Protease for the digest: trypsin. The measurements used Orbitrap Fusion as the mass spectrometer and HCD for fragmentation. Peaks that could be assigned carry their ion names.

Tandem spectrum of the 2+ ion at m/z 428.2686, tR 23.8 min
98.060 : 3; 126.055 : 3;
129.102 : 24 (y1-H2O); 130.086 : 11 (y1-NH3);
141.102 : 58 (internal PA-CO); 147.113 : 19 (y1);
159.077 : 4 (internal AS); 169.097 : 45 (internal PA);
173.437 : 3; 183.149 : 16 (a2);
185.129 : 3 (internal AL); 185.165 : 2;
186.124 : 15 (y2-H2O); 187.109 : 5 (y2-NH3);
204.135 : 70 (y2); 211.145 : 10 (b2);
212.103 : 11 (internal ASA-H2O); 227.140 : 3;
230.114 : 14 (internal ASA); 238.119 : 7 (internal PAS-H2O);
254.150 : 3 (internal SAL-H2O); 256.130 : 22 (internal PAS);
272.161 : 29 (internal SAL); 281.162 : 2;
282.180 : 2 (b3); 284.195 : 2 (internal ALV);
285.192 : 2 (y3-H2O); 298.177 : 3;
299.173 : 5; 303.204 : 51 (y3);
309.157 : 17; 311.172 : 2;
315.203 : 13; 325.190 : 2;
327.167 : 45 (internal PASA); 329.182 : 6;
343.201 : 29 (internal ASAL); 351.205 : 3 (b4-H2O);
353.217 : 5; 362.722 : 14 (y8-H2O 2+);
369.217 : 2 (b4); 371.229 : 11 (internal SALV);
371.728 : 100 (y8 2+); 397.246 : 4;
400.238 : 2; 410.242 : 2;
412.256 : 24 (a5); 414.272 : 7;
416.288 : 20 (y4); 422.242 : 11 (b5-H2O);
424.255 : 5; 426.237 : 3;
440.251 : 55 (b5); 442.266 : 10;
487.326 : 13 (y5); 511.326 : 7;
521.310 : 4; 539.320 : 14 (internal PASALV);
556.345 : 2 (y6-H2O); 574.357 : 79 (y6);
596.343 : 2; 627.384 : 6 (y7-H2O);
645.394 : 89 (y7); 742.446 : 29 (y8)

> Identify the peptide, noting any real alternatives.
IPASALVGK
Assignment confidence: 99%

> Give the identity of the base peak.
The annotation at m/z 371.728 is y8 2+, which stands for the last 8 residues (PASALVGK), charge 2+.

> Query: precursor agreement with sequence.
A theoretical m/z of 428.2686 puts the error at +0.1 ppm.

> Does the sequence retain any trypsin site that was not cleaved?
Missed sites: 0.

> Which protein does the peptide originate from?
Acyl-CoA dehydrogenase, C-terminal domain protein (acdA, D5REL3), residues 217 to 225.